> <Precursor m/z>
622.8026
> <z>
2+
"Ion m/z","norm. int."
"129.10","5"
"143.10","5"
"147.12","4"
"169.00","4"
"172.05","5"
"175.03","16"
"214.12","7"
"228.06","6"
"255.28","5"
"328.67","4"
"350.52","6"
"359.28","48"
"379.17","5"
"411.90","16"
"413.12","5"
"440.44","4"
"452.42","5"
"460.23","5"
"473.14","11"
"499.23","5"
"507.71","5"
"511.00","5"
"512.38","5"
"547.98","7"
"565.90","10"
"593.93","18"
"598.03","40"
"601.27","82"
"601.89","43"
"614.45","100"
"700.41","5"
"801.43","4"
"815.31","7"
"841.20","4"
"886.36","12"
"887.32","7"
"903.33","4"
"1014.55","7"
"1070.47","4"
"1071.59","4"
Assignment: (+43.01)-AVQADQERER
Posterior probability: 85%
Close rivals: n/a
Elemental formula: C48H81N19O20
Calculated mass: 1243.5905 Da
Error: +0.1 ppm
Matched intensity: 25%
Cleavages seen: 6 of 9
Neutral mass: 1243.591 Da
Residues whose order the peaks leave open: A4-D5, Q6-E7, R8-E9
Assignments:
- 175.03: y1
- 214.12: b2
- 359.28: y5²⁺
- 452.42: y7²⁺
- 460.23: y3
- 565.90: y9²⁺
- 700.41: y5-NH3
- 815.31: y6-NH3
- 886.36: y7-NH3
- 887.32: y7-NH3+i
- 903.33: y7
- 1014.55: y8-NH3
- 1070.47: b9

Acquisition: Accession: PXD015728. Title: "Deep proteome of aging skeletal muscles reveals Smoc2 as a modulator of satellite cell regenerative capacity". Sample from Homo sapiens. The peptides come from proteins digested with trypsin. The instrument was Orbitrap Fusion Lumos. The fragment scans are low resolution (about ±0.5 m/z).